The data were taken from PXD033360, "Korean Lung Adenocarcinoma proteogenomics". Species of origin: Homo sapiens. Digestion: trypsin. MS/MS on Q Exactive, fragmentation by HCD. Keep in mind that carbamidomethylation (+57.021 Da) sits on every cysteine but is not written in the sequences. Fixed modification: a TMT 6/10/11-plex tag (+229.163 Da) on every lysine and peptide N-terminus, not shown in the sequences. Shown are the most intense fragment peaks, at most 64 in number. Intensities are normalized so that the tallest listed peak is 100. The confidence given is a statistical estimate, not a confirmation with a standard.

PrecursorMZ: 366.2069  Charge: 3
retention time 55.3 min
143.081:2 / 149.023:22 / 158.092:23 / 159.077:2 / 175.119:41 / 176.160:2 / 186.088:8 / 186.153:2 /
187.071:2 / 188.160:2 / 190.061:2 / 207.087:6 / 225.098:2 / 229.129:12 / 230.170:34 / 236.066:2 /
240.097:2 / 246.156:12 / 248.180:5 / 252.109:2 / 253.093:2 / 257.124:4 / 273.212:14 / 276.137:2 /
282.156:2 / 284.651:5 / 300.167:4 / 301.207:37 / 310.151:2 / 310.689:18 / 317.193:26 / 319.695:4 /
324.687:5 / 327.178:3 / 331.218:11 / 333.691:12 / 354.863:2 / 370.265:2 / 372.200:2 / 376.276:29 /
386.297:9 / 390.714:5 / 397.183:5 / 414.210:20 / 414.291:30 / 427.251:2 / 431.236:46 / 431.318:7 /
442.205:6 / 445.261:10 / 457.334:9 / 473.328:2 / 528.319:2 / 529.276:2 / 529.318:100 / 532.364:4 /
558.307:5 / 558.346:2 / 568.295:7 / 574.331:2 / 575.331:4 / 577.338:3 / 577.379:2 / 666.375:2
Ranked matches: {"ALDHNAAR": "99%"}
Modifications: only the fixed ones; Theoretical neutral mass: 1095.5988 Da; Mass error: +0.1 ppm; Share of listed intensity explained: 71%; Bond coverage: 7 of 7; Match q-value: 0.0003; Observed mass: 1095.599 Da
Labelled peaks: 175.119 = y(1) +R, 246.156 = y(2) +A, 317.193 = y(3) +A, 431.236 = y(4) +N, 568.295 = y(5) +H, 284.651 = y(5)^2, 301.207 = b(1) +A, 414.291 = b(2) +L, 529.318 = b(3) +D, 666.375 = b(4) +H, 333.691 = b(4)^2, 390.714 = b(5)^2 +N, 158.092 = y(1)-NH3, 229.129 = y(2)-NH3, 300.167 = y(3)-NH3, 414.210 = y(4)-NH3, 276.137 = y(5)-NH3^2, 324.687 = b(4)-H2O^2, 273.212 = a(1), 386.297 = a(2), 143.081 = internal AA, 186.088 = internal NA, 225.098 = internal DH-CO, 252.109 = internal HN, 253.093 = internal DH, 257.124 = internal NAA, 230.170 = intact tag